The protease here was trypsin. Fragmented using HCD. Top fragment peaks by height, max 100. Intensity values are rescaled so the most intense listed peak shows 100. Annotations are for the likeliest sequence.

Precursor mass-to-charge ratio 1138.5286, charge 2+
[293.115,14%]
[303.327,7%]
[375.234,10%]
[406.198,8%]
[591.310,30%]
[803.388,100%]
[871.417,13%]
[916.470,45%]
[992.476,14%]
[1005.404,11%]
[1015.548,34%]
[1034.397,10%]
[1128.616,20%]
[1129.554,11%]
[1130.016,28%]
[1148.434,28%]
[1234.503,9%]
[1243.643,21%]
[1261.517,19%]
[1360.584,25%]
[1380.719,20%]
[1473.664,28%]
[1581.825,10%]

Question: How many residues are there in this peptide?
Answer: 19 residues in total.

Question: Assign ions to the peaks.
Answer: 375.234 = y3 +SLR, 591.310 = y5 +SE, 803.388 = y7 +PD, 916.470 = y8 +L, 1015.548 = y9 +V, 1128.616 = y10 +I, 1243.643 = y11 +D, 1380.719 = y12 +H, 871.417 = y15^2 +C[+57.0215]SN, 992.476 = y17^2 +LE, 293.115 = b2 +YE, 406.198 = b3 +L, 1148.434 = b9, 1261.517 = b10 +I, 1360.584 = b11 +V, 1473.664 = b12 +L, 1130.016 = precursor-NH3^2

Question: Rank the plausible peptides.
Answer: YELEC[+57.0215]SNHDIVLPDSESLR (99%)

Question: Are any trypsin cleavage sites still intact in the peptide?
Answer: Zero missed sites.

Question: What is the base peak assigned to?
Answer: The m/z 803.388 peak is y7, meaning the last 7 residues (PDSESLR), charge 1+.

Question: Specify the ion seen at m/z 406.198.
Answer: m/z 406.198 is identified as b3, representing the first 3 residues (YEL), charge 1+.

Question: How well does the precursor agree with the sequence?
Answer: Error in ppm: 0.0 (calculated m/z 1138.5286).